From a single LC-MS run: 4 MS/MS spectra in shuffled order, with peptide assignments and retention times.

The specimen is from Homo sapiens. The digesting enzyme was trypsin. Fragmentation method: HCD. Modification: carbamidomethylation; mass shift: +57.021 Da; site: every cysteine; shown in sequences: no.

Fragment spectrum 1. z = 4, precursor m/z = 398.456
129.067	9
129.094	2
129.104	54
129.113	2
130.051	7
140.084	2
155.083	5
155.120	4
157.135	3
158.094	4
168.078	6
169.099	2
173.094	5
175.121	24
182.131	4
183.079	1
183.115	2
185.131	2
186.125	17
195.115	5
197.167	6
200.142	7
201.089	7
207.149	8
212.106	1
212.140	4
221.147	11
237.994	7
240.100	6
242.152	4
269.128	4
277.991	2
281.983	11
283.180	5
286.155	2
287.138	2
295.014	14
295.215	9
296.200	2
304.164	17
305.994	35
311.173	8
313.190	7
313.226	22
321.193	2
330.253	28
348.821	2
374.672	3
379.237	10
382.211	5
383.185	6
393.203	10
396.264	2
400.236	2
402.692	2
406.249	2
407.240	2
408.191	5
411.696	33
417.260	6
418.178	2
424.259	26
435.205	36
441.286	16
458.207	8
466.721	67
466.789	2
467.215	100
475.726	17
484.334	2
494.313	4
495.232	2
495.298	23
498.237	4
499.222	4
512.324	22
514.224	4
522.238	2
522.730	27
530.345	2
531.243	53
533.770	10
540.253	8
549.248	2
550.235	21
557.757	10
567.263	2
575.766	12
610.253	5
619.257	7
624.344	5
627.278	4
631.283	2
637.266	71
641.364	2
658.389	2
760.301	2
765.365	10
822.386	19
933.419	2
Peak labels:
157.135,int. AL-CO
158.094,y1-NH3+
173.094,int. AE-CO
175.121,y1+
182.131,b2-H2O+
183.079,int. AE-H2O
183.115,b2-NH3+
185.131,int. AL
186.125,int. GK
200.142,b2+
201.089,int. AE
212.140,b4-H2O++
221.147,b4++
242.152,int. LQ
286.155,y2-H2O+
287.138,y2-NH3+
295.215,b3-H2O+
296.200,b3-NH3+
304.164,y2+
313.190,int. ALQ
313.226,b3+
374.672,y6-NH3++
383.185,y6++
402.692,y7-H2O++
411.696,y7++
418.178,y3-NH3+
424.259,b4-NH3+
435.205,y3+
441.286,b4+
466.721,y8-H2O++
467.215,y8-NH3++
475.726,y8++
494.313,b5-H2O+
495.298,b5-NH3+
512.324,b5+
531.243,y9-H2O++
540.253,y9++
550.235,y4+
575.766,y10++
619.257,y5-H2O+
624.344,b6-NH3+
631.283,y11-NH3++
637.266,y5+
641.364,b6+
765.365,y6+
822.386,y7+
933.419,y8-NH3+
Rank 1: KALQAEQGKSDMER
Confidence in the match: firm, 99%
Also possible: none
Elution time: 23.8 minutes

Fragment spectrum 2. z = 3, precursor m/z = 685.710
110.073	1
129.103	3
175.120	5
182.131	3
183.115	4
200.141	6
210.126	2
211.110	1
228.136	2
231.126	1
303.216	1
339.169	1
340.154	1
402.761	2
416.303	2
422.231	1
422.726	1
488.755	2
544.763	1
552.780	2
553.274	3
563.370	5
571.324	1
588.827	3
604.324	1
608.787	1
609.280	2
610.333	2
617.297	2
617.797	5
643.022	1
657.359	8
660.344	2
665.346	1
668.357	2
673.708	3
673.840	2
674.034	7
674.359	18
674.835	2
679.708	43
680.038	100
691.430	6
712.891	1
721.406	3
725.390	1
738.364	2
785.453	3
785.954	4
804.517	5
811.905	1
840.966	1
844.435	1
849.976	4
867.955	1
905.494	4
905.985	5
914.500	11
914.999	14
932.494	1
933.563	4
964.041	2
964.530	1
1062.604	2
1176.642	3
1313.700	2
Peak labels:
110.073,imm(H)
175.120,y1+
200.141,a2+
210.126,b2-H2O+
211.110,b2-NH3+
228.136,b2+
303.216,y2+
339.169,b3-H2O+
340.154,b3-NH3+
402.761,y6++
416.303,y3+
488.755,b8-NH3++
552.780,b9-H2O++
553.274,b9-NH3++
563.370,y4+
588.827,y9++
617.297,b10-H2O++
617.797,b10-NH3++
643.022,y15+++
657.359,y10++
673.840,b11-H2O++
679.708,precursor-H2O+++
680.038,precursor-NH3+++
691.430,y5+
712.891,y11-NH3++
721.406,y11++
725.390,b6-NH3+
738.364,b12-NH3++
785.453,y12++
785.954,y12++ iso1
804.517,y6+
811.905,b13-NH3++
840.966,y13-H2O++
849.976,y13++
867.955,b14-H2O++
905.494,y14-H2O++
905.985,y14-NH3++
914.500,y14++
914.999,y14++ iso1
932.494,b15-NH3++
933.563,y7+
964.041,y15++
1062.604,y8+
1176.642,y9+
1313.700,y10+
Rank 1: QVEEKKHNEEIQFLKR
Confidence in the match: firm, 99%
Also possible: none
Elution time: 29.9 minutes

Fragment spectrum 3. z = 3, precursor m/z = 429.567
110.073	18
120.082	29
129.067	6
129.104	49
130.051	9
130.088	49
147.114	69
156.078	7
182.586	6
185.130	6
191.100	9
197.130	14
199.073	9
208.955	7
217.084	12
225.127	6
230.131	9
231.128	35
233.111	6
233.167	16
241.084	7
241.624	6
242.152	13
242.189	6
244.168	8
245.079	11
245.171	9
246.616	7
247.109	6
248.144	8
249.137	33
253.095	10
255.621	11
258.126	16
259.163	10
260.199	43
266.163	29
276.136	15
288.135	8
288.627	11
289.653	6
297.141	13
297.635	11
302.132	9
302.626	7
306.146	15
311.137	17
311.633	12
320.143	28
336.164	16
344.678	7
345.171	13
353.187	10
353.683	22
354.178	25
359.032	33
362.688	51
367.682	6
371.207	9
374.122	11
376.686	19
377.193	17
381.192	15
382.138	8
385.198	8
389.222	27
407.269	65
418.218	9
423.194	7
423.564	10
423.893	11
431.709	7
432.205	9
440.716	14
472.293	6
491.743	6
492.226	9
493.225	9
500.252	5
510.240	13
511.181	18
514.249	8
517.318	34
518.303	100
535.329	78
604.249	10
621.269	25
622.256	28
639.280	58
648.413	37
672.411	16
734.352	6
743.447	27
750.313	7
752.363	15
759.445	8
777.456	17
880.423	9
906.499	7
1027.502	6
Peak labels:
110.073,imm(H)
120.082,imm(F)
129.104,y1-H2O+
130.088,y1-NH3+
147.114,y1+
182.586,b3-NH3++
191.100,b3++
217.084,int. N[+0.9840]E-CO
242.152,int. IQ
242.189,y2-H2O+
245.079,int. N[+0.9840]E
246.616,b4-H2O++
247.109,b4-NH3++
248.144,int. QF-CO
249.137,b2-NH3+
253.095,int. HN[+0.9840]
255.621,b4++
260.199,y2+
266.163,b2+
276.136,int. QF
311.137,b5-H2O++
311.633,b5-NH3++
320.143,b5++
367.682,b6-H2O++
374.122,int. N[+0.9840]EE
376.686,b6++
381.192,b3+
382.138,int. HN[+0.9840]E
389.222,int. IQF
407.269,y3+
423.564,precursor-H2O+++
423.893,precursor-NH3+++
431.709,b7-H2O++
432.205,b7-NH3++
440.716,b7++
492.226,b4-H2O+
510.240,b4+
511.181,int. HN[+0.9840]EE
514.249,b8++
517.318,y4-H2O+
518.303,y4-NH3+
535.329,y4+
621.269,b5-H2O+
622.256,b5-NH3+
639.280,b5+
648.413,y5+
734.352,b6-H2O+
752.363,b6+
759.445,y6-H2O+
777.456,y6+
880.423,b7+
906.499,y7+
1027.502,b8+
Rank 1: KHN[+0.9840]EEIQFLK
Confidence in the match: firm, 99%
Also possible: none
Elution time: 34.9 minutes

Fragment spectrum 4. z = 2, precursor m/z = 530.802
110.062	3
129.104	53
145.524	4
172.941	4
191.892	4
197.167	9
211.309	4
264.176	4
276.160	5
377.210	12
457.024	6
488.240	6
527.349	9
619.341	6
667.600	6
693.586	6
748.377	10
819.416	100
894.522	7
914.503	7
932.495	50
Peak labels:
129.104,y1-H2O+
276.160,y2+
377.210,y3+
488.240,y4-H2O+
619.341,y5+
748.377,y6+
819.416,y7+
914.503,b8+
932.495,y8+
Rank 1: KIAELETEK
Confidence in the match: firm, 99%
Also possible: none
Elution time: 27.7 minutes